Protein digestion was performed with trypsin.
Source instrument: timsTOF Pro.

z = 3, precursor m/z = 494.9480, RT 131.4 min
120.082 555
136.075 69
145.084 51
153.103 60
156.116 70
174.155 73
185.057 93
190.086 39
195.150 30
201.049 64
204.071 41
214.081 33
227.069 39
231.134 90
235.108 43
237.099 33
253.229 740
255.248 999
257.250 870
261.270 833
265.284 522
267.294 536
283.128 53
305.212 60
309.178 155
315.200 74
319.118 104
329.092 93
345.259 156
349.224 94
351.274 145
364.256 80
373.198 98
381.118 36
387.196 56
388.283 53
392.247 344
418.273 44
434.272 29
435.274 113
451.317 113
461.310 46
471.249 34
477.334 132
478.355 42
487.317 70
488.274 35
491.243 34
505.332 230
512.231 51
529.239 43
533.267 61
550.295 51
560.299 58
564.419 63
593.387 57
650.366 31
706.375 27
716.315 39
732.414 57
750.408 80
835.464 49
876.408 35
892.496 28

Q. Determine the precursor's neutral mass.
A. The calculation (m/z − 1.00728) × 3 returns 1481.822 Da.

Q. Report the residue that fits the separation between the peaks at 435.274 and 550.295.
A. Measured gap 115.021 versus residue mass 115.027: a match to aspartate (D).

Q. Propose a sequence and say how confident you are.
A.
#1 (+304.21)-SIPMTVDFIR [0.95]

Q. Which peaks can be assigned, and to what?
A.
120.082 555 imm. F
136.075 69 unassigned
145.084 51 unassigned
153.103 60 unassigned
156.116 70 unassigned
174.155 73 unassigned
185.057 93 unassigned
190.086 39 unassigned
195.150 30 unassigned
201.049 64 unassigned
204.071 41 unassigned
214.081 33 unassigned
227.069 39 unassigned
231.134 90 unassigned
235.108 43 unassigned
237.099 33 unassigned
253.229 740 unassigned
255.248 999 unassigned
257.250 870 unassigned
261.270 833 unassigned
265.284 522 unassigned
267.294 536 unassigned
283.128 53 unassigned
305.212 60 unassigned
309.178 155 unassigned
315.200 74 unassigned
319.118 104 unassigned
329.092 93 unassigned
345.259 156 unassigned
349.224 94 unassigned
351.274 145 unassigned
364.256 80 a1
373.198 98 unassigned
381.118 36 unassigned
387.196 56 unassigned
388.283 53 unassigned
392.247 344 b1
418.273 44 unassigned
434.272 29 unassigned
435.274 113 y3
451.317 113 unassigned
461.310 46 unassigned
471.249 34 unassigned
477.334 132 a2
478.355 42 unassigned
487.317 70 b2-H2O
488.274 35 unassigned
491.243 34 unassigned
505.332 230 b2
512.231 51 unassigned
529.239 43 unassigned
533.267 61 y4-NH3
550.295 51 y4
560.299 58 unassigned
564.419 63 unassigned
593.387 57 unassigned
650.366 31 unassigned
706.375 27 unassigned
716.315 39 unassigned
732.414 57 y6-H2O
750.408 80 y6
835.464 49 unassigned
876.408 35 unassigned
892.496 28 unassigned

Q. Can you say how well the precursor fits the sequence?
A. The m/z calculates to 494.9485, so the error is -1.0 ppm.

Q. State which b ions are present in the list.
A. b1 and b2.

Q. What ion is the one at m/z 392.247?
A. The ion b1 accounts for m/z 392.247: the first residue (S), charge 1+.

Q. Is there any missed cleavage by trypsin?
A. The peptide contains none.